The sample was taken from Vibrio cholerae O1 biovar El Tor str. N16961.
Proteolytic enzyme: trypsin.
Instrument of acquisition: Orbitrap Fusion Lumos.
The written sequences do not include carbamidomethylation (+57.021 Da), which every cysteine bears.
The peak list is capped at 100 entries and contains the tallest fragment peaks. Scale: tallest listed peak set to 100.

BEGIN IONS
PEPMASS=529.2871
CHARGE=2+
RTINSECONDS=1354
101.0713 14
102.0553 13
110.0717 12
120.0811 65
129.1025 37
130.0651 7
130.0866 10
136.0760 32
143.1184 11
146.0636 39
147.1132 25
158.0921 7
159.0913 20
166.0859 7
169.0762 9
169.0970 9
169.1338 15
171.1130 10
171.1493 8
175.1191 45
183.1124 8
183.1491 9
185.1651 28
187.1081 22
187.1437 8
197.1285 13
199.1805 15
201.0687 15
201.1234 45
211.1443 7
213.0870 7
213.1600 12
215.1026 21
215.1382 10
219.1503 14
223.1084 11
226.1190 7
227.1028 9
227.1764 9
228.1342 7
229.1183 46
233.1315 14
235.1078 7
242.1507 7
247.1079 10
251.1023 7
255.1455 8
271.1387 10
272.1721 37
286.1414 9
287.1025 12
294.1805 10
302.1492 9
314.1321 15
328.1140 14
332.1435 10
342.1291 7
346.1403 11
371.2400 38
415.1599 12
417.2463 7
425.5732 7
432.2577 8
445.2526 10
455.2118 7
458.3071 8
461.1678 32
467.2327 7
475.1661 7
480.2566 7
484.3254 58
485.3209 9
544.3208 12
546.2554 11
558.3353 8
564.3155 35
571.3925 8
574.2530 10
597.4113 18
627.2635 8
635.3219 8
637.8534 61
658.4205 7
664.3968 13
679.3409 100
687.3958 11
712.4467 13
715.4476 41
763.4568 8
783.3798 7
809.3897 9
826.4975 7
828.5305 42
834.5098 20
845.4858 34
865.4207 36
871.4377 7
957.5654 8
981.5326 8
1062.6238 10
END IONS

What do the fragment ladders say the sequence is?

For precursor m/z 529.2871 and charge 2+: neutral mass 1056.560 Da.

Here is the y series, read from the C-terminus and starting from water plus a proton (19.018):
y1 175.1191: +156.1013 = R
y2 272.1721: +97.0530 = P
y3 371.2400: +99.0679 = V
y4 484.3254: +113.0854 = L/I
y5 597.4113: +113.0859 = L/I
Last y -> MH+ (whole peptide): 460.16 = a gap, left open

The b series is read from the N-terminus and starts from a proton (1.007):
b? 346.1403: +345.1330 = a gap, left open
b? 461.1678: +115.0275 = D
b? 574.2530: +113.0852 = L/I

That gives (345.1330 Da)DLLVPR; these steps do not settle the rest. Any L could be I.

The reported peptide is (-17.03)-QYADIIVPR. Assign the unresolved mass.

- (-17.03)-QYA: calculated 345.132, observed 345.1330
Total: 1056.560 Da calculated, 1056.560 Da from the precursor.

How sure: 0.99
Fragment matches: 484.3254: y(4) | 175.1191: y(1) | 371.2400: y(3) | 272.1721: y(2) | 136.0760: immonium Y | 461.1678: b(4) | 597.4113: y(5) | 101.0713: immonium Q | 546.2554: a(5) | 346.1403: b(3) | 574.2530: b(5) | 247.1079: a(2) | 255.1455: y(2)-NH3 | 158.0921: y(1)-NH3